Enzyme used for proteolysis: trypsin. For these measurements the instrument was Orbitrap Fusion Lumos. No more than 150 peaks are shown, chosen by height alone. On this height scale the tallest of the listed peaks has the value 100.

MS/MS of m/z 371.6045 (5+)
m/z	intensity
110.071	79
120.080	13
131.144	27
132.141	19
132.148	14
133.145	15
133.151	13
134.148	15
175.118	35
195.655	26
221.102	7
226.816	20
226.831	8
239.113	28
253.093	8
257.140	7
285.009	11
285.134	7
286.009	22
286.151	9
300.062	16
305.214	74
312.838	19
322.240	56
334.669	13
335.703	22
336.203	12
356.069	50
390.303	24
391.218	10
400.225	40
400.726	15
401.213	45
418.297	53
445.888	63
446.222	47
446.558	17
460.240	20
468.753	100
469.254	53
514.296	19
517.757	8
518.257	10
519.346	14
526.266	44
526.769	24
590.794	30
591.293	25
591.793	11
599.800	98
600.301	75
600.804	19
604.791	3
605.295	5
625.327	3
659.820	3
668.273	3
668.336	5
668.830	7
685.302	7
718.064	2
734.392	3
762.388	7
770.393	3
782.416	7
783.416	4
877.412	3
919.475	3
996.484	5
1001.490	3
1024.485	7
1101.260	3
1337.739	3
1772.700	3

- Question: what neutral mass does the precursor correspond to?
  Neutral mass: 1852.986 Da; formula: (m/z − 1.00728) × 5.

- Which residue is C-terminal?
  Residue: arginine (R).

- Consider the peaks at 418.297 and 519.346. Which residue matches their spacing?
  The gap comes to 101.049. The residue that fits is threonine (T), residue mass 101.048.

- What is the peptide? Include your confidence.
  (+304.21)-ITHFDHERIPER (near certain)

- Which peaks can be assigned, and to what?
  110.07 imm. H, 120.08 imm. F, 131.14 tag reporter, 132.14 tag reporter, 132.15 tag reporter, 133.15 tag reporter, 133.15 tag reporter, 134.15 tag reporter, 175.12 y1, 221.10 internal-TH-H2O, 239.11 internal-TH, 253.09 internal-DH, 257.14 internal-HF-CO, 285.13 internal-HF, 286.15 y2-H2O, 305.21 intact tag, 312.84 y7^3, 335.70 y5^2, 336.20 y5^2+i, 390.30 a1, 391.22 y6-H2O^2, 400.23 y6^2, 400.73 y6^2+i, 401.21 y3, 418.30 b1, 445.89 y10^3, 446.22 y10^3+i, 446.56 y10^3+2i, 460.24 y7-NH3^2, 468.75 y7^2, 469.25 y7^2+i, 514.30 y4, 517.76 y8-NH3^2, 519.35 b2, 526.27 y8^2, 526.77 y8^2+i, 590.79 y9-H2O^2, 591.29 y9-H2O^2+i, 591.79 y9-H2O^2+2i, 599.80 y9^2, 600.30 y9^2+i, 600.80 y9^2+2i, 659.82 y10-NH3^2, 668.34 y10^2, 782.42 y6-NH3, 783.42 y6-NH3+i, 919.48 y7-NH3

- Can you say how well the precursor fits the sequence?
  Against the calculated m/z of 371.6047, the error is -0.4 ppm.